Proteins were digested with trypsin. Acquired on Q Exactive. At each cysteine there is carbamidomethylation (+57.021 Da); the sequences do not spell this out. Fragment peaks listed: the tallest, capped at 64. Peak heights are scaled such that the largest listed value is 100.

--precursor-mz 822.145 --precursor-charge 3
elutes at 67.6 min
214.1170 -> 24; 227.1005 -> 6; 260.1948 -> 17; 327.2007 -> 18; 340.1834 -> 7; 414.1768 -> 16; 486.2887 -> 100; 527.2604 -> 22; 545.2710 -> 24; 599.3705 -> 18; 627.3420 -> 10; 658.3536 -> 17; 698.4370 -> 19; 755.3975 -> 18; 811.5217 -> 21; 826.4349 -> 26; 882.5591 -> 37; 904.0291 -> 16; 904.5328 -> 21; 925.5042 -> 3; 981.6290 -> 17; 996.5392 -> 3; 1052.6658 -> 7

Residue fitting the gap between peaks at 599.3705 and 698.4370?
The residue matching the gap of 99.0665 is valine (V), residue mass 99.0684.

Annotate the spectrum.
b3: 214.1170
int PE: 227.1005
y2: 260.1948
b4: 327.2007
int IPE: 340.1834
y4: 486.2887
b6-H2O: 527.2604
b6: 545.2710
y5: 599.3705
b7: 658.3536
y6: 698.4370
y7: 811.5217
y8: 882.5591
y18²⁺: 904.0291
y18²⁺+i: 904.5328
y9: 981.6290
y10: 1052.6658

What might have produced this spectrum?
{"AAALSMIPTKTGAAQAVALVIPELK": "very strong, 99%"}

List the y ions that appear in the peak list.
y2, y4, y5, y6, y7, y8, y9, y10 and y18.

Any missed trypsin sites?
Yes, 1: after K10.

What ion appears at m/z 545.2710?
m/z 545.2710 corresponds to b6, i.e. the first 6 residues (AAALSM), charge 1+.

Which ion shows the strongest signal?
Assignment for m/z 486.2887: y4, i.e. the last 4 residues (PELK), charge 1+.